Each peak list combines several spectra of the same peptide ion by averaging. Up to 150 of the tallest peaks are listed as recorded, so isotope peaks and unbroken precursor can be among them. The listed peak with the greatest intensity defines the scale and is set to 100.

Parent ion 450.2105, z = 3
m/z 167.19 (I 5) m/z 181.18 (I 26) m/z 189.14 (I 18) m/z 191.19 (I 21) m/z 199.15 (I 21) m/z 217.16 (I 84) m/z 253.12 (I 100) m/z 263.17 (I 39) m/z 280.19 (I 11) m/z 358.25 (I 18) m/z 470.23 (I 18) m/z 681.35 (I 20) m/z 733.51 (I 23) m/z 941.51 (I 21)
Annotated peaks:
y6 733.51
b2 +FD 263.17
b8 941.51
y6-H2O 2+ 358.25
ID: FDSEHDPLFNK - fairly confident, 90%
Matched intensity: 24%; Bond coverage: 3 of 10; Order not shown by the fragments: F1-D2, S3-H5, D6-L8, F9-K11

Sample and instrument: Sample source (organism): Zea mays. Fragmentation used: HCD. Fragment m/z values are accurate only to about 0.5.